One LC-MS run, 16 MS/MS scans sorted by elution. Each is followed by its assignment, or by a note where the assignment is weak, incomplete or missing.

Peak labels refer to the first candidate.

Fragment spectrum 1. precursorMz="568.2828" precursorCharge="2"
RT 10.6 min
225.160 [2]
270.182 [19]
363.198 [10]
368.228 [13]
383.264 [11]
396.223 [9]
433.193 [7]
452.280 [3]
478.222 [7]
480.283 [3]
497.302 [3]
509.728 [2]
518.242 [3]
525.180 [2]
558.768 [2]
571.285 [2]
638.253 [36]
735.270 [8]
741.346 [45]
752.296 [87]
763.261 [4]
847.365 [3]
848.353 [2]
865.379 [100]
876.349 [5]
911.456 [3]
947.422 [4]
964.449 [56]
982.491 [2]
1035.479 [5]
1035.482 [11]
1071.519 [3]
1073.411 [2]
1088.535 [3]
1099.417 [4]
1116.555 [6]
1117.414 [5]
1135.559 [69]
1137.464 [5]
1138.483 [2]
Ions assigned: 270.182 [b3] | 363.198 [y3] | 383.264 [b4] | 433.193 [y7 2+] | 478.222 [y4] | 480.283 [b5-NH3] | 497.302 [b5] | 509.728 [y9-NH3 2+] | 518.242 [y9 2+] | 558.768 [parent-H2O 2+] | 638.253 [y5] | 735.270 [y6-NH3] | 752.296 [y6] | 847.365 [y7-H2O] | 848.353 [y7-NH3] | 865.379 [y7] | 947.422 [y8-NH3] | 964.449 [y8] | 1035.482 [y9]
Candidate sequences:
  VAVLNC[Carbamidomethyl]DSTR picked at isotope +1 (99%)
Chemical formula: C45H79N15O17S
Share of listed intensity explained: 66%
Source protein: Glycosyl hydrolase family 98 putative carbohydrate binding module (Amuc_1438, B2UKY7)
Protein positions: 405-414

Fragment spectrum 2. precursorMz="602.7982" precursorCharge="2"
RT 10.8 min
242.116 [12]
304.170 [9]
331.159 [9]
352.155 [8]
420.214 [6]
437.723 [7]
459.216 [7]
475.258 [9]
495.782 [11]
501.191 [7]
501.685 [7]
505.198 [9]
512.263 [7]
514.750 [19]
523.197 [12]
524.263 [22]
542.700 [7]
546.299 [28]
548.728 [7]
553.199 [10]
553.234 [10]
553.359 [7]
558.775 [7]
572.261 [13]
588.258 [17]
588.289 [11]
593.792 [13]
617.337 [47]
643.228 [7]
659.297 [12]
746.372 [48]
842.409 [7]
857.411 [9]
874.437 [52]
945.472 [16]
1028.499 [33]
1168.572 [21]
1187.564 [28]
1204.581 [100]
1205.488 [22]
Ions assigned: 242.116 [b3-H2O] | 331.159 [b4] | 437.723 [y8 2+] | 459.216 [b5] | 475.258 [y4] | 514.750 [y10-H2O 2+] | 546.299 [y5] | 558.775 [y11-NH3 2+] | 588.258 [b6] | 593.792 [parent-H2O 2+] | 617.337 [y6] | 659.297 [b7] | 746.372 [y7] | 857.411 [y8-NH3] | 874.437 [y8] | 945.472 [y9] | 1028.499 [y10-H2O] | 1204.581 [parent]
Candidate sequences:
  ASTAQEAAQTAR (99%)
Chemical formula: C47H81N17O20
Precursor mass error: -2.1 ppm
Share of listed intensity explained: 65%
Source protein: Succinate--CoA ligase [ADP-forming] subunit beta (sucC, B2UMH5)
Protein positions: 25-36
Specificity: one end was not made by the enzyme

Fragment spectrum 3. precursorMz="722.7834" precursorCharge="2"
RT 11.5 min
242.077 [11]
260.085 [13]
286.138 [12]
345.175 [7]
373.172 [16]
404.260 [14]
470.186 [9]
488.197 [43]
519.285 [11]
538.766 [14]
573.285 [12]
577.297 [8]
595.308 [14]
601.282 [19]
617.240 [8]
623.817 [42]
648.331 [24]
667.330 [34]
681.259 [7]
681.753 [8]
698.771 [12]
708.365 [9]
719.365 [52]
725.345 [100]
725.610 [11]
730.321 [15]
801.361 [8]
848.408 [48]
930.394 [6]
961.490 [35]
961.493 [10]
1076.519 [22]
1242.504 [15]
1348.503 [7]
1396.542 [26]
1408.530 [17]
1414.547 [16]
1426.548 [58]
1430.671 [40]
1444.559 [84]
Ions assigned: 577.297 [y5-NH3] | 708.365 [y6] | 930.394 [y8-H2O] | 1242.504 [y10] | 1444.559 [parent]
Candidate sequences:
  SDYMSENNYVAK plus an aluminium ion in place of three protons (+23.958 Da), site not determined (40%)

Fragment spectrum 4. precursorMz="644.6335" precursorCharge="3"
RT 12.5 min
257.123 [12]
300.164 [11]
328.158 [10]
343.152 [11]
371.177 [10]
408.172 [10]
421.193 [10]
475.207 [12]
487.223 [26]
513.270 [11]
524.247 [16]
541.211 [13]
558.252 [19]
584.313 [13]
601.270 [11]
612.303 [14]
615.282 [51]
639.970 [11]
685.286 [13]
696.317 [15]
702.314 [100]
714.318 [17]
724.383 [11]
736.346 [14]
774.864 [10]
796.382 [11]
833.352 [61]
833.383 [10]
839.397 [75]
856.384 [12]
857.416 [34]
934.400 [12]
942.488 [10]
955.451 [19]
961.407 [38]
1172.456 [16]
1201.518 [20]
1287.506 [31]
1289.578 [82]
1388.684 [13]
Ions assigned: 257.123 [b3] | 300.164 [a4] | 328.158 [b4] | 343.152 [y6-NH3 2+] | 408.172 [y7-H2O 2+] | 487.223 [y4] | 524.247 [b7-NH3] | 584.313 [a8] | 601.270 [y11-H2O 2+] | 612.303 [b8] | 615.282 [y5] | 685.286 [y6-NH3] | 696.317 [y13 2+] | 702.314 [y6] | 833.352 [y7] | 839.397 [b11-H2O] | 857.416 [b11] | 1201.518 [y11-H2O]
Candidate sequences:
  AANAGGVATSGLEMSQN[Ammonia-loss]SQR (20%)
  AANAGGVATSGLEMSQNSQ[Ammonia-loss]R (15%)

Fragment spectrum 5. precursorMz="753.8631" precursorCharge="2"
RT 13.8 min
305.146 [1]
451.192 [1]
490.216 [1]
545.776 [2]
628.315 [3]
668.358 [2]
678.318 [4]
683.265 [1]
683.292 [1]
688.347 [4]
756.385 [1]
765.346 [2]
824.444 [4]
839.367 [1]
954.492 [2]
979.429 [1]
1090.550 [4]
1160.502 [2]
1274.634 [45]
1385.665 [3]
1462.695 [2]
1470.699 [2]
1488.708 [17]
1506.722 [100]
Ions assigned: 451.192 [int PSHE] | 490.216 [b10-H2O 2+] | 545.776 [y10 2+] | 668.358 [y6] | 683.292 [b6] | 688.347 [y13 2+] | 824.444 [y8] | 839.367 [b8] | 979.429 [b10-H2O] | 1090.550 [y10] | 1160.502 [b11] | 1274.634 [y12] | 1506.722 [parent]
Candidate sequences:
  MTPSHEGVASYLSK (90%)
Chemical formula: C65H103N17O22S
Precursor mass error: -4.5 ppm
Share of listed intensity explained: 82%
Source protein: Alkyl hydroperoxide reductase/ Thiol specific antioxidant/ Mal allergen (Amuc_1321, B2UKM2)
Protein positions: 194-207
Specificity: one end was not made by the enzyme

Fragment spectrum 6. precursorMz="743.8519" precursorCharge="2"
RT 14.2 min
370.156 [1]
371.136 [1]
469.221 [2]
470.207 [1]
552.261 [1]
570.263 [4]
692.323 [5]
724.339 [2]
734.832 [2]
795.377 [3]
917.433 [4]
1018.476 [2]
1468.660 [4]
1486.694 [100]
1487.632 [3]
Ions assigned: 370.156 [b3-H2O] | 371.136 [b3-NH3] | 469.221 [b4-H2O] | 470.207 [b4-NH3] | 552.261 [b5-H2O] | 570.263 [b5] | 692.323 [y6] | 724.339 [b7] | 734.832 [parent-H2O 2+] | 795.377 [b8] | 917.433 [y9] | 1486.694 [parent]
Candidate sequences:
  QVC[Carbamidomethyl]VT[Dehydrated]PGAPGFEDK (30%)

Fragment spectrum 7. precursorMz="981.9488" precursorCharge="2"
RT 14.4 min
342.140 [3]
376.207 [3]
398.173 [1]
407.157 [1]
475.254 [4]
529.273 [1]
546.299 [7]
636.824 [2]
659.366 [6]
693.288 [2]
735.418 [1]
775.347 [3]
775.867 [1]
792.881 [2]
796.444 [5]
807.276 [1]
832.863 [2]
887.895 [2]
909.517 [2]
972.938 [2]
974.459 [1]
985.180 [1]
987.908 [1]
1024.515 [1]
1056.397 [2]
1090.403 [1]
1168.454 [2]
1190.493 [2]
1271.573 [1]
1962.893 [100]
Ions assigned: 475.254 [y4] | 529.273 [y5-NH3] | 546.299 [y5] | 659.366 [y6] | 775.347 [y13 2+] | 796.444 [y7] | 832.863 [y14 2+] | 887.895 [y15-H2O 2+] | 909.517 [y8] | 972.938 [parent-H2O 2+]
Candidate sequences:
  LGQDYDC[Carbamidomethyl]SDIHLAVNSR (90%)
Chemical formula: C81H127N25O30S
Precursor mass error: -3.6 ppm
Share of listed intensity explained: 21%
Source protein: Twitching motility protein (Amuc_0165, B2ULW5)
Protein positions: 15-31

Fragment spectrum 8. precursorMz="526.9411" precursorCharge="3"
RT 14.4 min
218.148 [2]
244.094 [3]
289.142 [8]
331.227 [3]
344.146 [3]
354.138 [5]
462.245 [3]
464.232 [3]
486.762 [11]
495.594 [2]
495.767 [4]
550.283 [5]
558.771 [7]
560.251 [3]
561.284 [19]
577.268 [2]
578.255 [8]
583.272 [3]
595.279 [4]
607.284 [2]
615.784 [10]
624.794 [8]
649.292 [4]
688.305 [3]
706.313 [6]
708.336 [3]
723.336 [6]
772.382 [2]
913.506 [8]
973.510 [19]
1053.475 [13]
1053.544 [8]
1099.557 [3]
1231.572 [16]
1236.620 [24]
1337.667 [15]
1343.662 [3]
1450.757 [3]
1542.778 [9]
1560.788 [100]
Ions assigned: 218.148 [y2] | 244.094 [int DAG] | 289.142 [b5-H2O 2+] | 344.146 [int DDI] | 354.138 [int THD] | 462.245 [b4-H2O] | 550.283 [y11 2+] | 558.771 [b11-NH3 2+] | 561.284 [y5] | 577.268 [b5-H2O] | 578.255 [b5-NH3] | 595.279 [b5] | 615.784 [b12-H2O 2+] | 624.794 [b12 2+] | 649.292 [b6-NH3] | 706.313 [b7-NH3] | 708.336 [b14-NH3 2+] | 723.336 [b7] | 913.506 [y9] | 1099.557 [y11] | 1231.572 [b12-NH3] | 1236.620 [y12] | 1337.667 [y13] | 1343.662 [b13-H2O] | 1450.757 [y14]
Candidate sequences:
  QLTHDAGLT[Dehydrated]VDDIAK (85%)
Chemical formula: C68H111N19O24
Precursor mass error: -2.2 ppm
Share of listed intensity explained: 49%
Source protein: Glycine dehydrogenase (decarboxylating) (gcvP, B2UNH4)
Protein positions: 804-818

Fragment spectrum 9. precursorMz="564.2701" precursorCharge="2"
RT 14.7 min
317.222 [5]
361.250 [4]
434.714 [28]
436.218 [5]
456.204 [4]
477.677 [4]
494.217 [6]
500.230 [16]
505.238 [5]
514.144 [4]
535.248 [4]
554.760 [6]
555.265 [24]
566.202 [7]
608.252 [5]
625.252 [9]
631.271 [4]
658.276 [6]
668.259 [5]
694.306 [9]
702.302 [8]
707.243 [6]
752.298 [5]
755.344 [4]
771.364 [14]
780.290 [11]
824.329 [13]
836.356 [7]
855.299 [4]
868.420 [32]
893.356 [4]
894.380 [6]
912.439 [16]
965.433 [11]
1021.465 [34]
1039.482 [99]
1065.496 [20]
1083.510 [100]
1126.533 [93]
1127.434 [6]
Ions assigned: 361.250 [y3] | 500.230 [y4] | 505.238 [y9-NH3 2+] | 555.265 [parent-H2O 2+] | 631.271 [y5] | 702.302 [y6] | 912.439 [y8]
Candidate sequences:
  TNPIAMDTIK with an aluminium ion in place of three protons (+23.958 Da); the site is not settled (40%)

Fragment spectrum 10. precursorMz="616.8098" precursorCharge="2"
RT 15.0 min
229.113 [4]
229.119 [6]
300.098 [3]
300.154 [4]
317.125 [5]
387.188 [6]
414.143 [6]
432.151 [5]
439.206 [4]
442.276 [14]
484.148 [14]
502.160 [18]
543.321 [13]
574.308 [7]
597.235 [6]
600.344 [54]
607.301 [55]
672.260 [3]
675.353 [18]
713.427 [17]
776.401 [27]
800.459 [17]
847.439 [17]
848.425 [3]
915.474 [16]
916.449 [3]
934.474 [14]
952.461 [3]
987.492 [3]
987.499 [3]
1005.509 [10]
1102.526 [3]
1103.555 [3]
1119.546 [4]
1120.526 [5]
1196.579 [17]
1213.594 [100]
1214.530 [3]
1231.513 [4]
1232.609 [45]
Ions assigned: 300.098 [b3-NH3] | 317.125 [b3] | 414.143 [b4-H2O] | 432.151 [b4] | 442.276 [y4] | 502.160 [b5-NH3] | 543.321 [y5] | 600.344 [y6] | 607.301 [parent-H2O 2+] | 672.260 [b7-NH3] | 713.427 [y7] | 800.459 [y8] | 915.474 [y9] | 1103.555 [y11]
Candidate sequences:
  QGMDSLGTGPLR picked at isotope +1 (99%)
Chemical formula: C50H86N16O18S
Share of listed intensity explained: 41%
Source protein: DNA polymerase III subunit gamma/tau (dnaX, B2URG8)
Protein positions: 626-637

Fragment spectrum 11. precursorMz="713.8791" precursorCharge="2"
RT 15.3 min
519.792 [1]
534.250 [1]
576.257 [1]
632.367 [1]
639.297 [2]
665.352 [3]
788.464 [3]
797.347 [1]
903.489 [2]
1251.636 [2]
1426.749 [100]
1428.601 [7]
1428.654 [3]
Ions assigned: 632.367 [y6] | 639.297 [b6] | 665.352 [y13 2+] | 788.464 [y8] | 903.489 [y9] | 1426.749 [parent]
Candidate sequences:
  PPTEVDGVTVSGIR (90%)
Chemical formula: C61H103N17O22
Precursor mass error: -1.9 ppm
Share of listed intensity explained: 87%
Source protein: Phosphoglucomutase/phosphomannomutase alpha/beta/alpha domain I (Amuc_0155, B2ULV5)
Protein positions: 556-569
Specificity: one end was not made by the enzyme

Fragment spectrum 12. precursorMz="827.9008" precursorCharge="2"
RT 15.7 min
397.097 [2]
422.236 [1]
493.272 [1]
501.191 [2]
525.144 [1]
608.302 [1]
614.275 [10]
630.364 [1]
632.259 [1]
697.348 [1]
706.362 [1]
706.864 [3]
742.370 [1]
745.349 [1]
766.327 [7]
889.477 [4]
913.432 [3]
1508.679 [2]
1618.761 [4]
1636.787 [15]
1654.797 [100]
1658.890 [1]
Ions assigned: 397.097 [b3] | 422.236 [y3] | 493.272 [y4] | 525.144 [b4] | 608.302 [y5] | 697.348 [y12-H2O 2+] | 706.362 [y12 2+] | 766.327 [b6] | 889.477 [y8] | 1508.679 [b13] | 1654.797 [parent]
Candidate sequences:
  DQEQLKPALDAFQK with an aluminium ion in place of three protons (+23.958 Da); the site is not settled (40%)

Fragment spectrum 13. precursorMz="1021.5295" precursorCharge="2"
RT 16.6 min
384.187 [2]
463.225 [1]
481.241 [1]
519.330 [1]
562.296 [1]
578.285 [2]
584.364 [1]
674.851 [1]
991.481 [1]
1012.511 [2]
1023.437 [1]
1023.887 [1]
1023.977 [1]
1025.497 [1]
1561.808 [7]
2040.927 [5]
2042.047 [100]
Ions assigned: 463.225 [b6-H2O] | 481.241 [b6] | 578.285 [b7] | 1012.511 [parent-H2O 2+] | 1561.808 [y15] | 2042.047 [parent]
Candidate sequences:
  PAGPSAPPLSEEPSAAPLTPR (60%)

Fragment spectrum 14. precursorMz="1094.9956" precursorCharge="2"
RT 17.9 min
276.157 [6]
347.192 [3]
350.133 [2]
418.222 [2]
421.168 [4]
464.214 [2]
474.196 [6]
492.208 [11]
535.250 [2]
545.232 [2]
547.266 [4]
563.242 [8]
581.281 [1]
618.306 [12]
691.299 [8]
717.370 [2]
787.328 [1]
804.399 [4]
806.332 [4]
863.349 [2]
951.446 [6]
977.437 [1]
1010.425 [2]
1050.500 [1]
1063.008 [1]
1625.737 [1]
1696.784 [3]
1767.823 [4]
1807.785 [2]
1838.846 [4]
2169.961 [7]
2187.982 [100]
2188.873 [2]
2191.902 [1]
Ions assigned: 276.157 [y2] | 347.192 [y3] | 350.133 [b3] | 418.222 [y4] | 421.168 [b4] | 464.214 [a5] | 474.196 [b5-H2O] | 492.208 [b5] | 535.250 [a6] | 545.232 [b6-H2O] | 547.266 [y5] | 563.242 [b6] | 581.281 [y11-NH3 2+] | 618.306 [y6] | 691.299 [b7] | 717.370 [y7] | 804.399 [y8] | 806.332 [b8] | 863.349 [b9] | 951.446 [y9] | 977.437 [y19 2+] | 1010.425 [b10] | 1050.500 [y10] | 1625.737 [y15] | 1696.784 [y16] | 1767.823 [y17] | 1838.846 [y18] | 2187.982 [parent]
Candidate sequences:
  SFDAAAQDGFQVM[Oxidation]SVAEAAEK picked at isotope +1 (99%)
Chemical formula: C93H142N24O35S
Share of listed intensity explained: 93%
Source protein: Ketol-acid reductoisomerase (NADP(+)) (ilvC, B2URB8)
Protein positions: 51-71

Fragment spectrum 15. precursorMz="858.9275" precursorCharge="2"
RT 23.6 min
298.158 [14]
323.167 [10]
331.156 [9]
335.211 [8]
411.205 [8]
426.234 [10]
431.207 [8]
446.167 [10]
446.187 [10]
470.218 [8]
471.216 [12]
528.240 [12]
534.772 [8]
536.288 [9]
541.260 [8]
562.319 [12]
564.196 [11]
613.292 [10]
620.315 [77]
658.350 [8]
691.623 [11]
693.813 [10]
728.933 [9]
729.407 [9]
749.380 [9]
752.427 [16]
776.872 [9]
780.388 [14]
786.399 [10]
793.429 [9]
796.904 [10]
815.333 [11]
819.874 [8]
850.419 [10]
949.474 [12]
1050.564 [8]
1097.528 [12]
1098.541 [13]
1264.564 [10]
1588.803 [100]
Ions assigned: no ion series assigned
Candidate sequences: unassigned

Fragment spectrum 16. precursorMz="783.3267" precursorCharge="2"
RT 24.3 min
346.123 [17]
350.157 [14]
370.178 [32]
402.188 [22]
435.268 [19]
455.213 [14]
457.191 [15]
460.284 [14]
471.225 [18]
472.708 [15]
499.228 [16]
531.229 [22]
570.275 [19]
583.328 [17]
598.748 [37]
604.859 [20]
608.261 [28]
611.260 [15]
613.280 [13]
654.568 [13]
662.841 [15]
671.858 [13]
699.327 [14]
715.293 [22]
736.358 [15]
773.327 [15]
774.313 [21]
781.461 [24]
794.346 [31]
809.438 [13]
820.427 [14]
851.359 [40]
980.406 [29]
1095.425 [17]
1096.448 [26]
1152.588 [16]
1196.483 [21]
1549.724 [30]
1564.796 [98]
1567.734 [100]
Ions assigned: 346.123 [int TDE] | 370.178 [b3] | 471.225 [b4] | 598.748 [y10 2+] | 608.261 [y5] | 715.293 [b6] | 774.313 [parent-H2O 2+] | 794.346 [y6] | 851.359 [y7] | 980.406 [y8] | 1095.425 [y9] | 1196.483 [y10]
Candidate sequences:
  C[Pyro-carbamidomethyl]ILTDEGWC[Carbamidomethyl]AMAR (70%)

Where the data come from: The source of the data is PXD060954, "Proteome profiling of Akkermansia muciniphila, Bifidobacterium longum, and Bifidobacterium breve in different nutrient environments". The specimen is from Akkermansia muciniphila ATCC BAA-835. The study asks how glycans shape growth and protein expression of Akkermansia muciniphila, Bifidobacterium breve and Bifidobacterium longum in monoculture and pairwise co-culture. Cultures were grown anaerobically for 24 h in BHI base medium alone or with glucose + N-acetylglucosamine, mucin or arabinoxylan, with three biological replicates each, and analysed by label-free proteomics. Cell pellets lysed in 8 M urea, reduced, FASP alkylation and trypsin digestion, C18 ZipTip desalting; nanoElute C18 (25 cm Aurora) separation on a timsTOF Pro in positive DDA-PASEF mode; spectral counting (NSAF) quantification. Experimental condition: strain: ATCC BAA-835; treatment: monoculture; medium: BHI base medium; material: cell pellet; time: 24 h. Peptides were produced with trypsin as the protease. Instrument of acquisition: timsTOF Pro.